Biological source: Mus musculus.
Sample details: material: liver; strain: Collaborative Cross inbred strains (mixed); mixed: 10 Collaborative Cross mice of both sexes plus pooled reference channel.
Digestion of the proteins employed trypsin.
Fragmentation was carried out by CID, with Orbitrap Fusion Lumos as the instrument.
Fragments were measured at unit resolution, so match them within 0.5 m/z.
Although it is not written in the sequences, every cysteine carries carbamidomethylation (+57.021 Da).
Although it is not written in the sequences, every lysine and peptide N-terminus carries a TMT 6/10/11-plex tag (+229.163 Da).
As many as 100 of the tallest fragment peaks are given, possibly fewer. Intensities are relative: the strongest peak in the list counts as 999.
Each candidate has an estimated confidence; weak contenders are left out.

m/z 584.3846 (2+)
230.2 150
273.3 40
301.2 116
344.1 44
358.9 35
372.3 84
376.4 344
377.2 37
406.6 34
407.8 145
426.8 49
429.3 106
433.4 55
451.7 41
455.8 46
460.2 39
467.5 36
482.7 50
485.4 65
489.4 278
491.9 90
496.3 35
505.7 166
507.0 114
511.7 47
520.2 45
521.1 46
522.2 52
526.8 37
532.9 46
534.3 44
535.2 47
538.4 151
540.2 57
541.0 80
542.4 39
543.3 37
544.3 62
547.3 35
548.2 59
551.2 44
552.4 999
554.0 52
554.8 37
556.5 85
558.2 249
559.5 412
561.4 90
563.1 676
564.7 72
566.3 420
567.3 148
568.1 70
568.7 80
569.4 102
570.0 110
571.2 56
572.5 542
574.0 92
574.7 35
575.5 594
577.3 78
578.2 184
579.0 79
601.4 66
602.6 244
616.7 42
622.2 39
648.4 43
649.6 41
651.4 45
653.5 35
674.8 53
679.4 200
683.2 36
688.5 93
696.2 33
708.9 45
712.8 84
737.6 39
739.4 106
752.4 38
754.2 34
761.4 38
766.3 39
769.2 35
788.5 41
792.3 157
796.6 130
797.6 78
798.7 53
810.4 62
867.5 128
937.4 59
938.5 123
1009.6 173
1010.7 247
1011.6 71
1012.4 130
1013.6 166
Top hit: AAGHLLK [0.99]
Elemental formula: C48[13C]8H96N12[15N]2O12
Calculated mass: 1166.7541 Da
Precursor mass error: +0.4 ppm
Share of listed intensity explained: 28%
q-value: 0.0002
Measured neutral mass: 1166.755 Da
Stretches of unproven order: none
Annotated peaks: a1 at 273.3; b1 at 301.2; b2 at 372.3; y1 at 376.4; y1 iso1 at 377.2; b3 at 429.3; y2 at 489.4; b4 at 566.3; b4 iso1 at 567.3; precursor-H2O^2 at 575.5; y3 at 602.6; b5 at 679.4; y4 at 739.4; b6 at 792.3; y5 at 796.6; y5 iso1 at 797.6; y6 at 867.5